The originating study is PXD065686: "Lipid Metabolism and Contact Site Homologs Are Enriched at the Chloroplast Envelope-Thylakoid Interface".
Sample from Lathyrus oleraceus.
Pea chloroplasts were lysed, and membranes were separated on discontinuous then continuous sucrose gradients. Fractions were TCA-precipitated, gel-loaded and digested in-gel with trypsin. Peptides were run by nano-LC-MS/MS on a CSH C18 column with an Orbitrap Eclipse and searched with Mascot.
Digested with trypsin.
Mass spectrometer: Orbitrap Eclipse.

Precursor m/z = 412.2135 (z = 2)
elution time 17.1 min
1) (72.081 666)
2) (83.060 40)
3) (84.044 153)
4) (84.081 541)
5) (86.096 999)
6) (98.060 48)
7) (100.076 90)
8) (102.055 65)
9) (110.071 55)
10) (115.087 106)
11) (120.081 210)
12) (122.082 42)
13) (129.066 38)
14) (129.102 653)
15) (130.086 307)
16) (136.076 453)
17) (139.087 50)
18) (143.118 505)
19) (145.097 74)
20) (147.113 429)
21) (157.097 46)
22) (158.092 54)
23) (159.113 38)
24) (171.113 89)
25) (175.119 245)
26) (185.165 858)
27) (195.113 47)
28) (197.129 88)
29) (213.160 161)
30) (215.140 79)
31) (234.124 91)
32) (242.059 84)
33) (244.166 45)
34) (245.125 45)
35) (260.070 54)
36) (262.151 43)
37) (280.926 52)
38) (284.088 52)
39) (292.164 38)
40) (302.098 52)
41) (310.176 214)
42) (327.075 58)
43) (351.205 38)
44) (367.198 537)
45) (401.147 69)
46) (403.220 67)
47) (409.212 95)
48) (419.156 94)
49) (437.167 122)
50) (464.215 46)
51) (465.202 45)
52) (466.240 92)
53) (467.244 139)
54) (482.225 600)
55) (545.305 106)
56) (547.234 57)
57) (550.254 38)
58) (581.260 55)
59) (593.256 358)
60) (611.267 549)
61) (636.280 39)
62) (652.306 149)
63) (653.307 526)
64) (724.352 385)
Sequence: VLEN[+0.9840]GYK
ID confidence: very strong, 99%
Mods: deamidation on N4
Calculated mass: 822.4123 Da
Error: +0.1 ppm
Cleavages seen: 6 of 6
Source protein: 3-deoxy-manno-octulosonate cytidylyltransferase (KIW84_056404, A0A9D5AMJ8)
Position in protein: 264-270
Neutral mass: 822.412 Da
Peak labels: 72.081 (imm(V)), 84.044 (imm(E-H2O)), 84.081 (imm(K-NH3)), 86.096 (imm(L/I)), 102.055 (imm(E)), 129.102 (y1-H2O), 130.086 (y1-NH3), 136.076 (imm(Y)), 147.113 (y1), 185.165 (a2), 213.160 (b2), 284.088 (internal EN[+0.9840]G-H2O), 292.164 (y2-H2O), 302.098 (internal EN[+0.9840]G), 310.176 (y2), 367.198 (y3), 464.215 (y4-H2O), 465.202 (y4-NH3), 482.225 (y4), 593.256 (y5-H2O), 611.267 (y5), 724.352 (y6)